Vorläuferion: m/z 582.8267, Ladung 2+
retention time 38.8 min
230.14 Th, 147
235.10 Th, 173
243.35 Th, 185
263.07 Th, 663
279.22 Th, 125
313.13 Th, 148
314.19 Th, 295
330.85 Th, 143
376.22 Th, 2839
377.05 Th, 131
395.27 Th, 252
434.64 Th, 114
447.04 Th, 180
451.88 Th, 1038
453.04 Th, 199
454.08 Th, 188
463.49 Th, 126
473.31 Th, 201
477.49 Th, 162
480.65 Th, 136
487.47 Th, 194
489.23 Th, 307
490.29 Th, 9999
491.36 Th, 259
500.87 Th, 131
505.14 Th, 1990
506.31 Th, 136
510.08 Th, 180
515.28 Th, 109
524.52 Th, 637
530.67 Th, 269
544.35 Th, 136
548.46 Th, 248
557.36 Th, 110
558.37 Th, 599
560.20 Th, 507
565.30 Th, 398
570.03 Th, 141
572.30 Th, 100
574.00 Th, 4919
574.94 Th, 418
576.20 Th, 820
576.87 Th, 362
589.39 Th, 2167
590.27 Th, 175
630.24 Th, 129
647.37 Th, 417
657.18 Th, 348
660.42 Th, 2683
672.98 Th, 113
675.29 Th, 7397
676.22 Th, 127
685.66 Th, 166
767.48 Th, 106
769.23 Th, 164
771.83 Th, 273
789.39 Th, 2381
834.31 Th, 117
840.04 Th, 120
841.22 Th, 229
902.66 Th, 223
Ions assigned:
* 490.29 = y2
* 675.29 = b6
* 574.00 = prec-H2O^2
* 376.22 = y1 or b3
* 660.42 = y4
* 789.39 = y5 or b7
* 589.39 = y3
* 505.14 = b4
* 451.88 = y6^2
* 576.20 = b5
* 263.07 = b2
* 558.37 = b5-H2O
* 647.37 = a6
* 491.36 = y2 13C
* 395.27 = y5^2
* 902.66 = y6
* 473.31 = y2-NH3
* 590.27 = y3 13C
* 506.31 = b4 13C
* 676.22 = b6 13C
Leading candidate: DFLEAVNK(tmt), probability 99%
Modified residues: a TMT 6/10/11-plex tag on K8
Elemental formula: C50[13C]4H86N11[15N]O16
Calculated mass: 1163.6389 Da
Bonds covered: 5 of 7
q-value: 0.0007

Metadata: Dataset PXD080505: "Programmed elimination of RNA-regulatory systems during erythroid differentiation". The study's record names Homo sapiens and Mus musculus. Conditions of this sample: material: sorted blood reticulocytes; method: TMT multiplexed, SPS-MS3 with FAIMS; fraction: BPRP fraction 10. Cleaved with trypsin. Fragmentation method: CID. Fragment m/z values are accurate only to about 0.5.